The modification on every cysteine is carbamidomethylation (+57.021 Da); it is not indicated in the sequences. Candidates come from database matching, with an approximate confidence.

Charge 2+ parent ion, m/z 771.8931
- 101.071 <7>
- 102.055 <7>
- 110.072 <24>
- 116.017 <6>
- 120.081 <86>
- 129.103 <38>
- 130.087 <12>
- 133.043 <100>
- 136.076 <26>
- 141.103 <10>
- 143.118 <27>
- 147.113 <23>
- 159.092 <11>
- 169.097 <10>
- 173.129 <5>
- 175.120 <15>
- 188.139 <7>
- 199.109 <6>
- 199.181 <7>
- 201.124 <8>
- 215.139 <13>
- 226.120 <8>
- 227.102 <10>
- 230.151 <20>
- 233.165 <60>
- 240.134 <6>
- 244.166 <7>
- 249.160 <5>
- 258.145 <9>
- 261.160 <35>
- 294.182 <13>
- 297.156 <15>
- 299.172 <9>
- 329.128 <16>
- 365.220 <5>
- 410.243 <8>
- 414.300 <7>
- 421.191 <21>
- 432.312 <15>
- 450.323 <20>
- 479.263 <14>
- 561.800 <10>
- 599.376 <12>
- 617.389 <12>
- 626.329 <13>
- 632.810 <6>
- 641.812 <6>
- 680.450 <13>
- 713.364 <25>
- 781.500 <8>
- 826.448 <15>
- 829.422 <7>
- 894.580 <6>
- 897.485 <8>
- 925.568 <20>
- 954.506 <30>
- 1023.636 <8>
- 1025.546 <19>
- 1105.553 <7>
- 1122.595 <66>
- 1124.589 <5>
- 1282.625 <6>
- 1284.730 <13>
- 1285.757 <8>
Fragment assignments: 147.11 is y1 | 294.18 is y2 | 365.22 is y3 | 479.26 is y4 | 626.33 is y5 | 713.36 is y6 | 826.45 is y7 | 897.49 is y8 | 954.51 is y9 | 1025.55 is y10 | 1122.60 is y11 | 561.80 is y11++ | 1282.63 is y12 | 641.81 is y12++ | 261.16 is b2 | 421.19 is b3 | 129.10 is y1-H2O | 130.09 is y1-NH3 | 632.81 is y12-H2O++ | 233.17 is a2 | 141.10 is internal-PA-CO | 169.10 is internal-PA | 173.13 is internal-LS-CO | 201.12 is internal-LS | 226.12 is internal-PAG | 297.16 is internal-PAGA | 329.13 is internal-CPA | 410.24 is internal-PAGAL | 120.08 is Imm-F | 133.04 is Imm-C(cam)
Putative IDs:
1. FLCPAGALSFNAFK: high, 99%
Modified residues: only the fixed ones; Elemental formula: C73H107N17O18S; Precursor mass error: +1.0 ppm; Share of listed intensity explained: 64%; Cleavages seen: 12 of 13; Source protein: Peroxisomal 2,4-dienoyl-CoA reductase [(3E)-enoyl-CoA-producing] (DECR2, Q9NUI1); Protein's organism: Homo sapiens; Measured neutral mass: 1541.772 Da; Order not shown by the fragments: F1-L2

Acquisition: organism=Homo sapiens. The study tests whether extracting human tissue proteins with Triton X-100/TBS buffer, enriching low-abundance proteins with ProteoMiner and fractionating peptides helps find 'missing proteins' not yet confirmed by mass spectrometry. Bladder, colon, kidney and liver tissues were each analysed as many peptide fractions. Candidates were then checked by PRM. Conditions of this sample: material: liver tissue; method: LC-MS/MS, Q Exactive HF. The fragments were produced by HCD.